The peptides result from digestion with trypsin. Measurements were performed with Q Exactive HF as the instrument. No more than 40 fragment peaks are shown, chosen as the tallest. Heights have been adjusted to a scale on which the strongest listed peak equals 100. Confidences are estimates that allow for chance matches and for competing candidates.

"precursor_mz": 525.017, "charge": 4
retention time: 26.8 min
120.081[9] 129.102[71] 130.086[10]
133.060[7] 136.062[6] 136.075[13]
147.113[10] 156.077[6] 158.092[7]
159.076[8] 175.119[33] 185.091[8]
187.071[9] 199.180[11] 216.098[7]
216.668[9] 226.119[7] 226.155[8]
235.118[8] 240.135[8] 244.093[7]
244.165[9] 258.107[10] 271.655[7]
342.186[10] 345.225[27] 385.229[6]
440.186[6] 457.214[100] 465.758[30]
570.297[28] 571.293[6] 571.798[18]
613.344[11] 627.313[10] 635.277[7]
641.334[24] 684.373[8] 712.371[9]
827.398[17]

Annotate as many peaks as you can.
ion	m/z
y1-NH3	158.092
int(AD-CO)	159.076
y1	175.119
int(AD)	187.071
int(QD-CO)	216.098
int(QP)	226.119
int(QD)	244.093
int(AAD)	258.107
b3	342.186
y3	345.225
b4-NH3	440.186
b4	457.214
y8^2	465.758
b5	570.297
y10^2	571.798
a6	613.344
y11-NH3^2	627.313
b6	641.334
a7	684.373
b7	712.371
b8	827.398

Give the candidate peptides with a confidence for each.
RGQDIAADQPDKGREDVAR - high, 99%